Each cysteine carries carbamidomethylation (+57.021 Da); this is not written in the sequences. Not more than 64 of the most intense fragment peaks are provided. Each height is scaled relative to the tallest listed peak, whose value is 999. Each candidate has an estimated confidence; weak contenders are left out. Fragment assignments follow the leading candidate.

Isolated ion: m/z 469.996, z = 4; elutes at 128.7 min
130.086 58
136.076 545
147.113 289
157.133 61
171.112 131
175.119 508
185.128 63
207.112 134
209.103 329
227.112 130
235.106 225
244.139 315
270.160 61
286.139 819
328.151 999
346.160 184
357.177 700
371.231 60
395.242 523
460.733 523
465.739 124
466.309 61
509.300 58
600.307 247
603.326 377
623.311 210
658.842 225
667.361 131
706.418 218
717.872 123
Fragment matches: y1 (175.119) | b2 (209.103) | b3-H2O (328.151) | b3 (346.160) | y6++ (395.242) | p-NH3++++ (465.739) | y8++ (509.300) | y10++ (603.326) | y11-NH3++ (658.842) | y11++ (667.361) | y12++ (717.872)
Peptide matches:
* HAHPTQGMLDMLTIRR | firm, 99%
Modifications: none; Chemical formula: C79H133N27O22S2; Theoretical neutral mass: 1875.9560 Da; Matched intensity: 42%; From protein: Aspartate carbamoyltransferase catalytic subunit (pyrB, Q88D30); Residues: 149-164; Species: Pseudomonas putida; Measured neutral mass: 1875.955 Da; Residues the ladder does not order: H1-A2, G7-M8, L9-D10, M11-R15

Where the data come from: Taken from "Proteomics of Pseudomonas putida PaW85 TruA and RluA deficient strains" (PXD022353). The material is from Pseudomonas putida KT2440. The sample: strain: PaW85 (KT2440 isogenic); material: whole cells; genotype: wild type; medium: M9 glucose + casamino acids; time: mid-log phase. Peptides were generated by digestion with trypsin. These spectra were measured on LTQ Orbitrap XL.